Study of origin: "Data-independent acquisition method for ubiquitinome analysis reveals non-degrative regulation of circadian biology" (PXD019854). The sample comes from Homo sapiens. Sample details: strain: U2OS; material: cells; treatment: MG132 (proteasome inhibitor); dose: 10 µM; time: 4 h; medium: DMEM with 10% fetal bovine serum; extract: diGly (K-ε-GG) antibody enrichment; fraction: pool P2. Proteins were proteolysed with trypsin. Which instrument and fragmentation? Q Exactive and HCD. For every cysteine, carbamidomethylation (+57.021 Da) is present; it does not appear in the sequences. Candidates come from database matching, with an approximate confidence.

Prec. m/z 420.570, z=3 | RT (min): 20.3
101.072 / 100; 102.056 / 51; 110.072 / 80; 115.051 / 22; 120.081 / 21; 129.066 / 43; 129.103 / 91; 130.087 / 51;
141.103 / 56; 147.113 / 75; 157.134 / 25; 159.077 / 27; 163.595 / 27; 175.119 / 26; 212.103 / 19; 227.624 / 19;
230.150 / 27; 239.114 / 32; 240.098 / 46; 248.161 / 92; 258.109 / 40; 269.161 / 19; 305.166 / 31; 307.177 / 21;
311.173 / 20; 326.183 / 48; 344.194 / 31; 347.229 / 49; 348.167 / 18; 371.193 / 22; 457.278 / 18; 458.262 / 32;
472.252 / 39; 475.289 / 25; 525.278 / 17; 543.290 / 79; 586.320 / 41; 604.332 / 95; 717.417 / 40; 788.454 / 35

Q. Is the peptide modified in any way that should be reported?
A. Yes, this peptide has a diglycine remnant of ubiquitin on K1.

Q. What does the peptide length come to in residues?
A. 10 residues long.

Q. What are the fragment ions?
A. 101.072 (Q immonium); 102.056 (E immonium); 129.103 (y1-H2O+); 130.087 (y1-NH3+); 147.113 (y1+); 163.595 (b2-H2O++); 227.624 (b3-H2O++); 230.150 (y2-H2O+); 240.098 (internal-EQ-H2O); 248.161 (y2+); 258.109 (internal-EQ); 326.183 (b2-H2O+); 344.194 (b2+); 347.229 (y3+); 371.193 (internal-LEQ); 457.278 (y4-H2O+); 458.262 (y4-NH3+); 472.252 (b3+); 475.289 (y4+); 525.278 (b4-H2O+); 543.290 (b4+); 586.320 (y5-H2O+); 604.332 (y5+); 717.417 (y6+); 788.454 (y7+)

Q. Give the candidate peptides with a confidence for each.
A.
* K(gg)TQALEQVTK (99%)